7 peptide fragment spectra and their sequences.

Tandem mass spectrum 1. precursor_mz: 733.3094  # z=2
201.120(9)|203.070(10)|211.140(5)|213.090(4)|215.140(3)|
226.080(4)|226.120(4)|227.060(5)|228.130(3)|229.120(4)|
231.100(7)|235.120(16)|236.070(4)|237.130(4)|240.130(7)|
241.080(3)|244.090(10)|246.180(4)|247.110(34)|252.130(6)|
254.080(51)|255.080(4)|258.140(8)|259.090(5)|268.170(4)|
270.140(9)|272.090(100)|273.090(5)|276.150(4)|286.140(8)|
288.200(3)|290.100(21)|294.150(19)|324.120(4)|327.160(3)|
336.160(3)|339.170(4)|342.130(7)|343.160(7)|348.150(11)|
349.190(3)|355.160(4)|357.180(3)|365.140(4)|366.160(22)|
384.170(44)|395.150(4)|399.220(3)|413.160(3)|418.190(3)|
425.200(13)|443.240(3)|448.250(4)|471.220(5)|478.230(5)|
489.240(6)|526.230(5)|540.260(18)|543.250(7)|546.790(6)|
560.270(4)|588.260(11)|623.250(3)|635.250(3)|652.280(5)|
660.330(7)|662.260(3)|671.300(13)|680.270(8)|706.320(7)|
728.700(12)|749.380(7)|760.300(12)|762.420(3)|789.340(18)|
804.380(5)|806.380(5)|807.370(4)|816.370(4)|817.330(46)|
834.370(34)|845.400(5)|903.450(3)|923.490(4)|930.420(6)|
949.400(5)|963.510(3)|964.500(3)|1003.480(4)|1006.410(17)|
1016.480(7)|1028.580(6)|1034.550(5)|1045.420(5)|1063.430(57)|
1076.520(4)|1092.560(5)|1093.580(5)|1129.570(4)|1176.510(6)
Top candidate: DSSLGGDYMGVHPM
Reliability: 0.99
Mods: none | Elemental formula: C61H92N16O22S2 | Matched intensity: 42% | Protein: Bile acid-CoA:amino acid N-acyltransferase (Baat, Q63276) | Position in protein: 63-76
Annotated peaks:
* 247.110 = y2
* 384.170 = y3
* 540.260 = y5
* 671.300 = y6
* 834.370 = y7
* 949.400 = y8
* 1006.410 = y9
* 1063.430 = y10
* 1176.510 = y11
* 203.070 = b2
* 290.100 = b3
* 366.160 = y3-H2O
* 1045.420 = y10-H2O
* 272.090 = b3-H2O
* 343.160 = int. LGGD
* 425.200 = int. MGVH

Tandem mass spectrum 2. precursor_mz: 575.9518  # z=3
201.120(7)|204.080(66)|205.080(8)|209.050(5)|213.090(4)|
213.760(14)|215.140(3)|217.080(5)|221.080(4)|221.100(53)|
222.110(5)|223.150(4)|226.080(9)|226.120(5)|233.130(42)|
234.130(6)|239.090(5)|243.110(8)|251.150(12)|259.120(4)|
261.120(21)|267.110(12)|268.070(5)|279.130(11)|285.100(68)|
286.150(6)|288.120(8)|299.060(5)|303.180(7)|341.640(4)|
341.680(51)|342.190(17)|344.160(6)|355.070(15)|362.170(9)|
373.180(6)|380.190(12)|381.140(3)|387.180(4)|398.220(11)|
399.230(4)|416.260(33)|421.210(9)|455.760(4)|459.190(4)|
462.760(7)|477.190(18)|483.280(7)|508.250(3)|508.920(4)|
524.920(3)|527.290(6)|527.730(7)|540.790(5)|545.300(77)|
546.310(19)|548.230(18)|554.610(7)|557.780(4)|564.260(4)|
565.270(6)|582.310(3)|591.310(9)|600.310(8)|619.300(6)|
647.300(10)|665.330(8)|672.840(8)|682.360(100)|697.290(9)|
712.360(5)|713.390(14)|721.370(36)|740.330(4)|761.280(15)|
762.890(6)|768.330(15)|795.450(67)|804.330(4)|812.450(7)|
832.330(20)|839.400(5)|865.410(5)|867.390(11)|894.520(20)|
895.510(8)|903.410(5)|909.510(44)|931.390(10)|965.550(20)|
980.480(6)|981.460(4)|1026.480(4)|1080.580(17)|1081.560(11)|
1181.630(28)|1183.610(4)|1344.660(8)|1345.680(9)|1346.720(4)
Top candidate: HM(ox)PYTDAVLHEIQR
Reliability: 0.99
Mods: oxidation on M2 | Elemental formula: C75H116N22O23S | Matched intensity: 63%
Annotated peaks:
* 303.180 = y2
* 416.260 = y3
* 545.300 = y4
* 682.360 = y5
* 341.680 = y5(2+)
* 795.450 = y6
* 398.220 = y6(2+)
* 894.520 = y7
* 965.550 = y8
* 483.280 = y8(2+)
* 1080.580 = y9
* 540.790 = y9(2+)
* 1181.630 = y10
* 591.310 = y10(2+)
* 1344.660 = y11
* 672.840 = y11(2+)
* 721.370 = y12(2+)
* 285.100 = b2
* 761.280 = b6
* 832.330 = b7
* 931.390 = b8
* 286.150 = y2-NH3
* 399.230 = y3-NH3
* 527.290 = y4-H2O
* 665.330 = y5-NH3
* 582.310 = y10-H2O(2+)
* 712.360 = y12-H2O(2+)
* 221.100 = b2-CH4SO
* 697.290 = b6-CH4SO
* 768.330 = b7-CH4SO
* 867.390 = b8-CH4SO
* 980.480 = b9-CH4SO
* 1026.480 = b9-H2O
* 804.330 = a7
* 217.080 = int. TD
* 251.150 = int. LH
* 261.120 = int. PY
* 267.110 = int. HE
* 288.120 = int. TDA
* 344.160 = int. PYT-H2O
* 362.170 = int. PYT
* 380.190 = int. LHE
* 508.250 = int. HEIQ
* 548.230 = int. PYTDA
* 647.300 = int. PYTDAV

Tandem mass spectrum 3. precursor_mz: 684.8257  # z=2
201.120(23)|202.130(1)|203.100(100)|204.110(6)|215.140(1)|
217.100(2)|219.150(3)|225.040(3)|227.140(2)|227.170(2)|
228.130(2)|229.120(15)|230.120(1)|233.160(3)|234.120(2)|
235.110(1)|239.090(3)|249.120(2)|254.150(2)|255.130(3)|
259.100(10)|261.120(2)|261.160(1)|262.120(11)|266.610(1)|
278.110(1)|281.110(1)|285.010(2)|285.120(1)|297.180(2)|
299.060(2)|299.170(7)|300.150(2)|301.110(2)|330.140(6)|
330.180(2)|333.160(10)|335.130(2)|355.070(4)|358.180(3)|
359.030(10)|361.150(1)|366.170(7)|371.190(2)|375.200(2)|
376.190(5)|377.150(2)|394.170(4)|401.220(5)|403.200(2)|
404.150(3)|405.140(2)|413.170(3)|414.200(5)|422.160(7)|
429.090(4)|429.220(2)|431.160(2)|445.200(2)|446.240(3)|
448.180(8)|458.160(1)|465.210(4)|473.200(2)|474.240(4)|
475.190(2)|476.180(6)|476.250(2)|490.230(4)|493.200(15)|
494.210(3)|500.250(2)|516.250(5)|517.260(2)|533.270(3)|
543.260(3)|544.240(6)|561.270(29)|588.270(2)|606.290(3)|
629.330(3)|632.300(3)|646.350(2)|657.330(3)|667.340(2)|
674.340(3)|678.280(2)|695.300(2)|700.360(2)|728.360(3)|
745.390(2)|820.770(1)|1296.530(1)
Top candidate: DLFNAIASGNYPS
Reliability: 0.99
Mods: none | Elemental formula: C61H89N15O21 | Matched intensity: 53% | Protein: Catalase (Cat, P04762) | Position in protein: 264-276
Annotated peaks:
* 203.100 = y2
* 366.170 = y3
* 695.300 = y7
* 229.120 = b2
* 376.190 = b3
* 490.230 = b4
* 561.270 = b5
* 674.340 = b6
* 745.390 = b7
* 678.280 = y7-NH3
* 358.180 = b3-H2O
* 473.200 = b4-NH3
* 543.260 = b5-H2O
* 544.240 = b5-NH3
* 657.330 = b6-NH3
* 728.360 = b7-NH3
* 201.120 = a2
* 533.270 = a5
* 261.160 = int. LF
* 262.120 = int. FN
* 299.170 = int. NAI
* 330.140 = int. ASGN
* 446.240 = int. LFNA

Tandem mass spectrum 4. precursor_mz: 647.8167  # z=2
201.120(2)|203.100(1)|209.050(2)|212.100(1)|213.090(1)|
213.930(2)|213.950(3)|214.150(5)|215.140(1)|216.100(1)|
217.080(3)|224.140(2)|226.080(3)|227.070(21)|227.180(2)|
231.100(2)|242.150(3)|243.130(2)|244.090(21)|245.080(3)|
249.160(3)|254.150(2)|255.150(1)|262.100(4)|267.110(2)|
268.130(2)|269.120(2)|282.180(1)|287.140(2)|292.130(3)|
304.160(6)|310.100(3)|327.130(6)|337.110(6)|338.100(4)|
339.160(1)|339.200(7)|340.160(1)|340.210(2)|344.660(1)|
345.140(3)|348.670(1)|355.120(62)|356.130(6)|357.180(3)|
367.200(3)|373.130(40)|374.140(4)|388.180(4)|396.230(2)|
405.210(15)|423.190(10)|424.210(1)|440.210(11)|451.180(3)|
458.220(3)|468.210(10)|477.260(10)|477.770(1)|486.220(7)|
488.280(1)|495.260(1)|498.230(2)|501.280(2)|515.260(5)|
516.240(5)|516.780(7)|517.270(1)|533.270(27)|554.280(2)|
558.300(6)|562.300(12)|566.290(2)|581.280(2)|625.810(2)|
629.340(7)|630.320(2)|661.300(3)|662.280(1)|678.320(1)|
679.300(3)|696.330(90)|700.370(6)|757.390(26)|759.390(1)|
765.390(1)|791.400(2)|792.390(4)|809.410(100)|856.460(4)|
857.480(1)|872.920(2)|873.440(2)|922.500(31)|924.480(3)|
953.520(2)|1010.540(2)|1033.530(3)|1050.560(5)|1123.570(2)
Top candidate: EDQILYQTER
Reliability: 0.99
Mods: none | Elemental formula: C55H87N15O21 | Matched intensity: 66% | Protein: Malectin (Mlec, Q5FVQ4) | Position in protein: 93-102
Annotated peaks:
* 304.160 = y2
* 405.210 = y3
* 533.270 = y4
* 696.330 = y5
* 348.670 = y5(2+)
* 809.410 = y6
* 922.500 = y7
* 1050.560 = y8
* 245.080 = b2
* 373.130 = b3
* 486.220 = b4
* 287.140 = y2-NH3
* 388.180 = y3-NH3
* 515.260 = y4-H2O
* 516.240 = y4-NH3
* 678.320 = y5-H2O
* 679.300 = y5-NH3
* 340.160 = y5-NH3(2+)
* 791.400 = y6-H2O
* 792.390 = y6-NH3
* 1033.530 = y8-NH3
* 516.780 = y8-H2O(2+)
* 517.270 = y8-NH3(2+)
* 227.070 = b2-H2O
* 355.120 = b3-H2O
* 468.210 = b4-H2O
* 217.080 = a2
* 345.140 = a3
* 231.100 = int. TE
* 242.150 = int. QI
* 292.130 = int. YQ
* 357.180 = int. DQI

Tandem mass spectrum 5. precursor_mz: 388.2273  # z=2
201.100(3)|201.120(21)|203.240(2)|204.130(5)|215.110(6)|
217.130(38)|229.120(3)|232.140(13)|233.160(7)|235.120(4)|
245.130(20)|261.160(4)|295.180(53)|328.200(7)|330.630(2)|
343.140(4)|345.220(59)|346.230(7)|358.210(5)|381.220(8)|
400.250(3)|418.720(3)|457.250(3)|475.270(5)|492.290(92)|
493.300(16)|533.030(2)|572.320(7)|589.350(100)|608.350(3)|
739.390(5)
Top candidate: SVPFLGR
Reliability: 0.98
Mods: none | Elemental formula: C36H58N10O9 | Matched intensity: 72% | Protein: Sarcosine dehydrogenase, mitochondrial (Sardh, Q64380) | Position in protein: 805-811
Annotated peaks:
* 232.140 = y2
* 345.220 = y3
* 492.290 = y4
* 589.350 = y5
* 295.180 = y5(2+)
* 215.110 = y2-NH3
* 328.200 = y3-NH3
* 475.270 = y4-NH3
* 572.320 = y5-NH3
* 245.130 = int. PF
* 261.160 = int. FL
* 358.210 = int. PFL

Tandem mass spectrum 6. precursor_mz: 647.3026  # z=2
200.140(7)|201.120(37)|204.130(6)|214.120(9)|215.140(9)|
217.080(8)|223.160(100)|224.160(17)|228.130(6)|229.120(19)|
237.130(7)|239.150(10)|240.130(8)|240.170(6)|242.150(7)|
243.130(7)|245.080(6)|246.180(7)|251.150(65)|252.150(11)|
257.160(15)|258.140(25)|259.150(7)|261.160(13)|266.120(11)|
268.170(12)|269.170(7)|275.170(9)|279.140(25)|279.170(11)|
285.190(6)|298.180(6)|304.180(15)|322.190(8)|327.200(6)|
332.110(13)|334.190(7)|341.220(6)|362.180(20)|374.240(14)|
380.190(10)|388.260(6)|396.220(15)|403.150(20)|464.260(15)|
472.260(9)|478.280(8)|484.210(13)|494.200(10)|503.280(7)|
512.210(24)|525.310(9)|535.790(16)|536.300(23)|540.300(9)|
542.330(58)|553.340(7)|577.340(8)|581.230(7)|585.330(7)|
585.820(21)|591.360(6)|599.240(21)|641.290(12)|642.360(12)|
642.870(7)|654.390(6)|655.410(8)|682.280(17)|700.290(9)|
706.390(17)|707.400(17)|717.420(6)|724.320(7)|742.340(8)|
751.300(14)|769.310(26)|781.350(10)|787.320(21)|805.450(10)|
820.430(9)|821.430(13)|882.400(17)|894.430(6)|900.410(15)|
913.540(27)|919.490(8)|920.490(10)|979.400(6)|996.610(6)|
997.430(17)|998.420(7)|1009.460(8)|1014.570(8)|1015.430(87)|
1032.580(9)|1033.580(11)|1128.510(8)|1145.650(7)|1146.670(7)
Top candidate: DGTTHSTSLDLF
Reliability: 0.99
Mods: none | Elemental formula: C55H84N14O22 | Matched intensity: 22% | Protein: Argininosuccinate synthase (Ass1, P09034) | Position in protein: 240-251
Annotated peaks:
* 279.170 = y2
* 512.210 = b5
* 599.240 = b6
* 700.290 = b7
* 787.320 = b8
* 900.410 = b9
* 1015.430 = b10
* 1128.510 = b11
* 261.160 = y2-H2O
* 494.200 = b5-H2O
* 581.230 = b6-H2O
* 682.280 = b7-H2O
* 769.310 = b8-H2O
* 882.400 = b9-H2O
* 997.430 = b10-H2O

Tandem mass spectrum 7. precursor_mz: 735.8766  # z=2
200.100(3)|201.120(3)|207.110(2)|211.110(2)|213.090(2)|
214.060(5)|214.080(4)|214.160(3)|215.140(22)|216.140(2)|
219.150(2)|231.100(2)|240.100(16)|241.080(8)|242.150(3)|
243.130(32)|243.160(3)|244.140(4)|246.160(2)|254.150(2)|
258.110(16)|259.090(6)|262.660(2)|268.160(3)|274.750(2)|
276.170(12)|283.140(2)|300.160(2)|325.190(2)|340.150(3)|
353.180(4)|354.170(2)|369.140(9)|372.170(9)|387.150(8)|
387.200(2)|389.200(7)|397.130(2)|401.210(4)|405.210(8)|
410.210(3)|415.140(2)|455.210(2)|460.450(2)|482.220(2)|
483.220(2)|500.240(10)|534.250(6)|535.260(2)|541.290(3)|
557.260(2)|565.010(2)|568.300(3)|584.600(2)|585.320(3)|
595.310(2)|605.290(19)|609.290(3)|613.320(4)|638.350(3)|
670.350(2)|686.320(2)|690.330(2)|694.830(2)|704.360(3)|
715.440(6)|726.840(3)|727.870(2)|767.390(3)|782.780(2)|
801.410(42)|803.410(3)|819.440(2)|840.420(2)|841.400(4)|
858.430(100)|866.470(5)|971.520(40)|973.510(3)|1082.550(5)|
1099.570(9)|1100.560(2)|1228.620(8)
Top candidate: LEEQLGPVAEETR
Reliability: 0.99
Mods: none | Elemental formula: C62H103N17O24 | Matched intensity: 76%
Annotated peaks:
* 276.170 = y2
* 405.210 = y3
* 534.250 = y4
* 605.290 = y5
* 704.360 = y6
* 801.410 = y7
* 401.210 = y7(2+)
* 858.430 = y8
* 971.520 = y9
* 1099.570 = y10
* 1228.620 = y11
* 243.130 = b2
* 372.170 = b3
* 500.240 = b4
* 613.320 = b5
* 670.350 = b6
* 767.390 = b7
* 866.470 = b8
* 387.200 = y3-H2O
* 840.420 = y8-H2O
* 841.400 = y8-NH3
* 1082.550 = y10-NH3
* 541.290 = y10-H2O(2+)
* 354.170 = b3-H2O
* 482.220 = b4-H2O
* 595.310 = b5-H2O
* 215.140 = a2
* 231.100 = int. ET
* 240.100 = int. EQ-H2O
* 242.150 = int. QL
* 254.150 = int. GPV
* 258.110 = int. EQ
* 325.190 = int. GPVA
* 369.140 = int. EEQ-H2O
* 387.150 = int. EEQ

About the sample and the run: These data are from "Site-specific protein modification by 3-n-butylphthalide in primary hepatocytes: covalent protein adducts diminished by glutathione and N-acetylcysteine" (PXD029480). Taxonomy: Rattus norvegicus. Digestion protease: trypsin. Mass spectrometer: Q Exactive HF-X.